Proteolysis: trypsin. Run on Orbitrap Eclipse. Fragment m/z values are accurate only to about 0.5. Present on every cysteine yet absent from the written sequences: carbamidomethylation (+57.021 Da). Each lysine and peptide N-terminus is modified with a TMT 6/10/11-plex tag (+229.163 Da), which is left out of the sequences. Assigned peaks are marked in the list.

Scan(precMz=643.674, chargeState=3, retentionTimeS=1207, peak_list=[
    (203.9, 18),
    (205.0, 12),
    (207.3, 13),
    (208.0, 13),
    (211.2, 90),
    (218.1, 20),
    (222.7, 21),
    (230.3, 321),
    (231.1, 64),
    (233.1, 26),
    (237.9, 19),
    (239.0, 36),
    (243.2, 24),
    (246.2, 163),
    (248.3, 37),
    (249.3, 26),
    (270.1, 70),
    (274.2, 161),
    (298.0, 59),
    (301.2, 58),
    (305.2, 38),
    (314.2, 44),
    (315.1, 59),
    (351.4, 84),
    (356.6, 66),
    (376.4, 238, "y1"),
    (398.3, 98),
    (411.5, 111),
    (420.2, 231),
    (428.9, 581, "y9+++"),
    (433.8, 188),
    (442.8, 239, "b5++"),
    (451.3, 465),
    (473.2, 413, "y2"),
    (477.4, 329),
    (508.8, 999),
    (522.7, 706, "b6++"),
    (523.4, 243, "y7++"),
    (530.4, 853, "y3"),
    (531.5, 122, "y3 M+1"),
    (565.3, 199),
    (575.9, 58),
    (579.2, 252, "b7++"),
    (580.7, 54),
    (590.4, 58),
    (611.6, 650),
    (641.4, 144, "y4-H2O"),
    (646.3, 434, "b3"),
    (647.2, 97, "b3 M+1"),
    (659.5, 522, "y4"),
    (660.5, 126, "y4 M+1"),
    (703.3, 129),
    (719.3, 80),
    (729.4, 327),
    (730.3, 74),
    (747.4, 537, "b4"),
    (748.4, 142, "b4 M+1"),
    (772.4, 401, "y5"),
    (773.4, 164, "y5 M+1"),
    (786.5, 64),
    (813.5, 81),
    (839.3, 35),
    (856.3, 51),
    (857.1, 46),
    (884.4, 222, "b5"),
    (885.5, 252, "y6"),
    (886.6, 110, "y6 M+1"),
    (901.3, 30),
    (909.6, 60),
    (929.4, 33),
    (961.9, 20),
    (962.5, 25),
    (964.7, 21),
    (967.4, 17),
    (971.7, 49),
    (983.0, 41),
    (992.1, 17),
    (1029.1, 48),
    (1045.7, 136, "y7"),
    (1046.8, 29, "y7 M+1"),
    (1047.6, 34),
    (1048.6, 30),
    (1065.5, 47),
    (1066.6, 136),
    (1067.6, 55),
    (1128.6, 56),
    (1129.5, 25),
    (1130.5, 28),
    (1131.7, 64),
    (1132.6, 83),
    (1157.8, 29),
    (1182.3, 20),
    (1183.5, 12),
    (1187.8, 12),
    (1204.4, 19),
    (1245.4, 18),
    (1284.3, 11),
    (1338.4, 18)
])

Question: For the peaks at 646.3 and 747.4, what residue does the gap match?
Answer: Here the gap is 101.1, a match for threonine (T) with its residue mass of 101.0.

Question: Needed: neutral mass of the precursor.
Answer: In daltons, 1928.000, from (m/z − 1.00728) × 3.

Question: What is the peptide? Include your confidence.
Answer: CQQTHCIIEGPK (near certain, 99%)

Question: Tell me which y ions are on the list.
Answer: y1, y2, y3, y4, y5, y6, y7 and y9.

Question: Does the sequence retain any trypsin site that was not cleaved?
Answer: None.

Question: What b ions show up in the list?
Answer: b3, b4, b5, b6 and b7.

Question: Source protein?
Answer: Mucin-2 (Muc2, Q80Z19), residues 4386 to 4397; the same sequence is also encoded elsewhere (other genes: 1).